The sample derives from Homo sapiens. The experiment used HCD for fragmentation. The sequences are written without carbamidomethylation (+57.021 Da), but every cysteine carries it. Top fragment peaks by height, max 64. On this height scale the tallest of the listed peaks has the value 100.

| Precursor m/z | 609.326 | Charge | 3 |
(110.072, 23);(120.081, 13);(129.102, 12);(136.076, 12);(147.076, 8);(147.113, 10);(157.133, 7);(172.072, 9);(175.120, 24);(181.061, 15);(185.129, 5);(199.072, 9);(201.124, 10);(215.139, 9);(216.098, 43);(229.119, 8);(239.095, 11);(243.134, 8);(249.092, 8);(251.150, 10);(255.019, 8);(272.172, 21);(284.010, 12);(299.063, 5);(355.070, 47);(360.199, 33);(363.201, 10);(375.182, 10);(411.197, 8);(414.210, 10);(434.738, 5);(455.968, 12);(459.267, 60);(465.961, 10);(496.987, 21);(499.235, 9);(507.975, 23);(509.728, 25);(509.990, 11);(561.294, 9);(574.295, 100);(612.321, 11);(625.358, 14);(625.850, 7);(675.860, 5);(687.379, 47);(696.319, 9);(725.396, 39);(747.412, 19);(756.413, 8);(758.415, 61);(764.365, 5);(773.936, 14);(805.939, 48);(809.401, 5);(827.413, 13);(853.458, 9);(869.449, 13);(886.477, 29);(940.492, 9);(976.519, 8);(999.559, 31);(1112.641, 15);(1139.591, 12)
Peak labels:
| m/z | ion |
|---|---|
| 175.120 | y1 +R |
| 360.199 | y3 +AN |
| 459.267 | y4 +V |
| 574.295 | y5 +D |
| 687.379 | y6 +L |
| 758.415 | y7 +A |
| 886.477 | y8 +Q |
| 999.559 | y9 +L |
| 1112.641 | y10 +L |
| 625.358 | y11^2+ +H |
| 805.939 | y14^2+ +TM(+15.99)I |
| 216.098 | b2 +SQ |
| 827.413 | b7 |
| 414.210 | b7^2+ |
| 940.492 | b8 +L |
| 1139.591 | b10 +QA |
| 869.449 | y8-NH3 |
| 434.738 | y8-H2O^2+ |
| 773.936 | y14-CH4SO^2+ |
| 199.072 | b2-NH3 |
| 696.319 | b6-H2O |
| 809.401 | b7-H2O |
| 561.294 | b10-H2O^2+ |
| 157.133 | int. AL-CO |
| 185.129 | int. AL |
| 201.124 | int. LD-CO |
| 229.119 | int. LD |
| 249.092 | int. TM(+15.99) |
| 251.150 | int. IH |
| 499.235 | int. TM(+15.99)IH |
| 110.072 | Imm-H |
Match: SQTM(+15.99)IHLLQALDVANR (confidence 0.99)
Modified residues: oxidation on M4 | Matched intensity: 61% | Bond coverage: 11 of 15 | Taxon: Homo sapiens | Observed mass: 1824.956 Da | Stretches of unproven order: S1-Q2, T3-I5, A14-N15